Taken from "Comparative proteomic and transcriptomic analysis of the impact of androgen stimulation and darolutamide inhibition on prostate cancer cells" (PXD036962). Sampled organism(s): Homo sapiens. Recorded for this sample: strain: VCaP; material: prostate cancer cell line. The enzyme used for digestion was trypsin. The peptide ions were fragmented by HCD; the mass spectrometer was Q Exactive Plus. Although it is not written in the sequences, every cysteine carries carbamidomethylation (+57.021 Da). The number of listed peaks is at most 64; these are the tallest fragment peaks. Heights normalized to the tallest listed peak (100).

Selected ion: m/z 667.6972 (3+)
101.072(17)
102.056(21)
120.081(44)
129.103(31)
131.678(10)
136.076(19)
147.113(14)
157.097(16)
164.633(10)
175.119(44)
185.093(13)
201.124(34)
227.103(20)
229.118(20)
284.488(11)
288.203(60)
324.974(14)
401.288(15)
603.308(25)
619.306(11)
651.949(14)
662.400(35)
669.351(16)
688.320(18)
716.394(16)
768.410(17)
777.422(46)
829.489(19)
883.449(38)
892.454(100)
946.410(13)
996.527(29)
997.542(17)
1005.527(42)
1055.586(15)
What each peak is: 101.072 (immonium Q), 102.056 (immonium E), 120.081 (immonium F), 157.097 (a2+), 175.119 (y1+), 185.093 (b2+), 201.124 (internal-VE-CO), 229.118 (internal-VE), 288.203 (y2+), 401.288 (y3+), 662.400 (y5+), 669.351 (b6+), 768.410 (b7+), 777.422 (y6+), 883.449 (b8+), 892.454 (y7+), 996.527 (b9+), 1005.527 (y8+)
What it could be:
#1 SPQKVEVDIIDDNFILR, 0.99
Modified residues: none
Monoisotopic mass: 2000.0579 Da
Cleavages seen: 11 of 16
Protein's organism: Homo sapiens
Neutral mass: 2000.070 Da
Order taken from the database: S1-P2, Q3-E6, N13-F14